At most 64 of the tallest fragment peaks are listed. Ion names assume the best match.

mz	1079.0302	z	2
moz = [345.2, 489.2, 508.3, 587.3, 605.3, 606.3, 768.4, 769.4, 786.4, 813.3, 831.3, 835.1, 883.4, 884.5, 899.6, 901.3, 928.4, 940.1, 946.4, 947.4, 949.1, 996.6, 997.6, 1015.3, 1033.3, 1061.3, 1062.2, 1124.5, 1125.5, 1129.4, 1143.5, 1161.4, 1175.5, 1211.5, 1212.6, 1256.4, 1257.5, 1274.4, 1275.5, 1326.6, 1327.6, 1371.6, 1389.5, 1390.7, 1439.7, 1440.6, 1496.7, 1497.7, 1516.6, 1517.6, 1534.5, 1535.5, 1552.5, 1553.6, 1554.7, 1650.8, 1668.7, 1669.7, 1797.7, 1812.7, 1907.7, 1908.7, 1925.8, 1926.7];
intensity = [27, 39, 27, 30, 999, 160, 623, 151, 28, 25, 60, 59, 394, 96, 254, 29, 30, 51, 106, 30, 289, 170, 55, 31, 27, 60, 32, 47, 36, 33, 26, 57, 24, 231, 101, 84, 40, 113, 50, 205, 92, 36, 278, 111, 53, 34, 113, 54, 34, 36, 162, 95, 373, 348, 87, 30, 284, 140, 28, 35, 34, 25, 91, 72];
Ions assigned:
605.3,y5
768.4,y6
883.4,y7
1552.5,b14
949.1,y17^2+
1668.7,y15
1389.5,b13
899.6,y16^2+
1211.5,y10
1326.6,y11
996.6,y8
1534.5,b14-H2O
606.3,y5 isotope
769.4,y6 isotope
1669.7,y15 isotope
1274.4,b12
1496.7,y13
1390.7,b13 isotope
946.4,b9
1212.6,y10 isotope
884.5,y7 isotope
1535.5,b14-H2O isotope
1327.6,y11 isotope
1925.8,b17
1256.4,b12-H2O
1926.7,b17 isotope
831.3,b8
835.1,y15^2+
1161.4,b11
997.6,y8 isotope
1497.7,y13 isotope
1439.7,y12
1275.5,b12 isotope
1124.5,y9
489.2,b4
1125.5,y9 isotope
1371.6,b13-H2O
1812.7,b16
1440.6,y12 isotope
1907.7,b17-H2O
1015.3,b10-H2O
947.4,b9 isotope
1650.8,y15-H2O
928.4,b9-H2O
1797.7,y16
508.3,y4
1033.3,b10
345.2,y3
1143.5,b11-H2O
813.3,b8-H2O
Top hit: FIVEN[Deamidated]GGLDSQIDYPYLGR
Estimated probability: 75%
Runners-up: anything else (confidence 25%)

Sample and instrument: Material from Lathyrus oleraceus was analysed. Sample conditions: strain: k-3358 (low responsive); material: root; treatment: non-inoculated control; time: 4 weeks growth; medium: non-sterile soil. Proteins were proteolysed with trypsin. MS2 spectra: CID, acquired on LTQ Orbitrap. Fragment masses are of low resolution, good to about 0.5 m/z.